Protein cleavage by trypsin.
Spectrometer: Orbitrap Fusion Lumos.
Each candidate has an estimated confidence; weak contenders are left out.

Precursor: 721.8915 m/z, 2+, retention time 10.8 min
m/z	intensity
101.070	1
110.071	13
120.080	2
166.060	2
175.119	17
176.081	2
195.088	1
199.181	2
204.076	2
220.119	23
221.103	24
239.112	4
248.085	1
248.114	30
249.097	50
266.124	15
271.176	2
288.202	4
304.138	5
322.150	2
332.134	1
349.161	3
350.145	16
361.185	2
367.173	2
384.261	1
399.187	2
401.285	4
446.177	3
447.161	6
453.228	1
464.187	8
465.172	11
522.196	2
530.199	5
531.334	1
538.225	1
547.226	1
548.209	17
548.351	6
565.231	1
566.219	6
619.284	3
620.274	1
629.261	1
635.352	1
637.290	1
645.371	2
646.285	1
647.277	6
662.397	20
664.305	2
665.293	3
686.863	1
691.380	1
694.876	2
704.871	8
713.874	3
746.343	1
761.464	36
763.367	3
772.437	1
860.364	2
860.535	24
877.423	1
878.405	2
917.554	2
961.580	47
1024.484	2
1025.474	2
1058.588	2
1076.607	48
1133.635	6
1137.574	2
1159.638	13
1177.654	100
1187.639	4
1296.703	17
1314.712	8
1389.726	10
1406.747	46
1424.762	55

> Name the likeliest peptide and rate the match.
#1 QHTDTVVNFLIR: 99%

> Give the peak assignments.
175.119 = y1; 288.202 = y2; 401.285 = y3; 548.351 = y4; 662.397 = y5; 761.464 = y6; 860.535 = y7; 961.580 = y8; 1076.607 = y9; 1177.654 = y10; 1314.712 = y11; 266.124 = b2; 367.173 = b3; 271.176 = y2-NH3; 384.261 = y3-NH3; 645.371 = y5-NH3; 1058.588 = y9-H2O; 1159.638 = y10-H2O; 1296.703 = y11-H2O; 248.114 = b2-H2O; 249.097 = b2-NH3; 349.161 = b3-H2O; 350.145 = b3-NH3; 464.187 = b4-H2O; 465.172 = b4-NH3; 565.231 = b5-H2O; 566.219 = b5-NH3; 664.305 = b6-H2O; 665.293 = b6-NH3; 763.367 = b7-H2O; 878.405 = b8-NH3; 1024.484 = b9-H2O; 1025.474 = b9-NH3; 1137.574 = b10-H2O; 101.070 = a1; 221.103 = internal HT-H2O; 239.112 = internal HT; 361.185 = internal VNF; 110.071 = H immonium; 120.080 = F immonium

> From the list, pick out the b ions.
b2 and b3.